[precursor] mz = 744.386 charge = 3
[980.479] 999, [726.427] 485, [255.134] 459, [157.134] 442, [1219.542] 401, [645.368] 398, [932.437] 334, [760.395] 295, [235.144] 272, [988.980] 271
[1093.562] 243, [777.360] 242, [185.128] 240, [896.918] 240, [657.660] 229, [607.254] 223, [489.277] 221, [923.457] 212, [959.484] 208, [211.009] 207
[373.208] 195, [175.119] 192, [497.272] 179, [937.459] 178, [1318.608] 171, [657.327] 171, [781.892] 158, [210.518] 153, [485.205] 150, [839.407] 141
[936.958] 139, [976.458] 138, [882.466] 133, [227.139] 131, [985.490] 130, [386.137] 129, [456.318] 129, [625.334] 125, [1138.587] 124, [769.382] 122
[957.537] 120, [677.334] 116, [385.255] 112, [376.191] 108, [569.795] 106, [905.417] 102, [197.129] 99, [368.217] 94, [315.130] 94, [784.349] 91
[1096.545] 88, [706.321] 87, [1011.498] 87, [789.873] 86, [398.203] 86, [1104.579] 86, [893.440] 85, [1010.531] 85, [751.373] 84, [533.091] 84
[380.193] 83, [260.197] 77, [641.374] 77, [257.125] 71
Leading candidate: PAGTAVQSGLQQLGYDGVSQVR, probability 0.99
Modified residues: none | Chemical formula: C95H155N29O33 | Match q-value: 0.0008 | Taxon: Synechocystis sp. | Measured neutral mass: 2230.136 Da
Assigned peaks: [(175.119, "y1"), (489.277, "y4"), (645.368, "y6"), (760.395, "y7"), (923.457, "y8"), (980.479, "y9"), (1093.562, "y10"), (398.203, "b5"), (497.272, "b6"), (625.334, "b7"), (769.382, "b9"), (882.466, "b10"), (1010.531, "b11"), (1138.587, "b12"), (380.193, "b5-18"), (751.373, "b9-18")]

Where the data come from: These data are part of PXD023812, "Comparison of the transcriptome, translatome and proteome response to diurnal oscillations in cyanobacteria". Sample organism: Synechocystis sp. PCC 6803 substr. GT-I. Conditions of this sample: strain: PCC 6803 substrain GT-I; material: cells; medium: BG-11; setting: turbidostat photobioreactor, artificial day-night light regime, 7% CO2. Protease for the digest: trypsin. Run on Q Exactive HF, fragmented with HCD.